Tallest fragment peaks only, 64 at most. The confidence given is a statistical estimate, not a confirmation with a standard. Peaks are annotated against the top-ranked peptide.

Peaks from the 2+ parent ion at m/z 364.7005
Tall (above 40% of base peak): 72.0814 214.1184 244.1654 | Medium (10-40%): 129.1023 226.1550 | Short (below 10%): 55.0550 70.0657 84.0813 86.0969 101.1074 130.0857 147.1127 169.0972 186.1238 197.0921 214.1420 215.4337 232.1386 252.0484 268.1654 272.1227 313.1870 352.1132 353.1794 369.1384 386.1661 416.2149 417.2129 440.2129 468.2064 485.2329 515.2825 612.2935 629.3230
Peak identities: 147.1127 = y1 +K | 244.1654 = y2 +P | 416.2149 = y4 +GD | 515.2825 = y5 +V | 629.3230 = y6 +N | 214.1184 = b2 +VN | 313.1870 = b3 +V | 485.2329 = b5 +GD | 129.1023 = y1-18 | 130.0857 = y1-17 | 226.1550 = y2-18 | 612.2935 = y6-17 | 197.0921 = b2-17 | 353.1794 = b4-17 | 468.2064 = b5-17 | 186.1238 = a2 | 272.1227 = VGD internal | 386.1661 = NVGD internal | 70.0657 = Imm-P | 72.0814 = Imm-V | 84.0813 = Imm-K-17 | 101.1074 = Imm-K
Best hit: VNVGDPK - near certain, 99%
Modified residues: none | Elemental formula: C31H53N9O11 | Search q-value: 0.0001 | Species: Homo sapiens | Precursor neutral mass: 727.386 Da

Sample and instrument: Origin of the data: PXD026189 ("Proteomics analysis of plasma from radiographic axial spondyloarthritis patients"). Source species: Homo sapiens. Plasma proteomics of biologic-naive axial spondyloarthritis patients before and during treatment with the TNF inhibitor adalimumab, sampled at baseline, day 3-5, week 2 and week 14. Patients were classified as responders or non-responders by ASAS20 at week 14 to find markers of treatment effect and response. Experimental condition: material: depleted plasma; treatment: adalimumab; clinical group: axial spondyloarthritis, responder. For digestion, trypsin was used. Acquisition instrument: Q Exactive HF.